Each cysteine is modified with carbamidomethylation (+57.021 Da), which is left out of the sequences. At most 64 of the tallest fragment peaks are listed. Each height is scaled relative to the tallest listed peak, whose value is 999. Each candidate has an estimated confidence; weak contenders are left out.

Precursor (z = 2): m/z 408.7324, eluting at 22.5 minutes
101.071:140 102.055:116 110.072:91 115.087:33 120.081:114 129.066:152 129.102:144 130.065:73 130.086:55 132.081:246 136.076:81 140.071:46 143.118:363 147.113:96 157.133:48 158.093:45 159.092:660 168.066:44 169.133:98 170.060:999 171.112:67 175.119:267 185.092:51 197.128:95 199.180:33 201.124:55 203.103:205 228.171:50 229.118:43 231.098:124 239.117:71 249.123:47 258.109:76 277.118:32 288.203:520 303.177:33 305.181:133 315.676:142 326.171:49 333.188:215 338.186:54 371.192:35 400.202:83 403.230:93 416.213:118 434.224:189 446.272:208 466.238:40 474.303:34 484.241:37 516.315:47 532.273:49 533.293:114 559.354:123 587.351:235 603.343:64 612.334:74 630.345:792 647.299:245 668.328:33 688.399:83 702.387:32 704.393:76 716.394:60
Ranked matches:
#1 GAELLGTR [fair]
Neutral mass: 815.450 Da
Peak assignments: y1 175.12, y3 333.19, y4 446.27, b2 129.07, a2 101.07, y5 559.35, Imm-E 102.06, y6 688.40, b3 258.11, y1-NH3 158.09, b4 371.19

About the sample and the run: Proteins were subjected to digestion with trypsin. Source instrument: Q Exactive HF-X.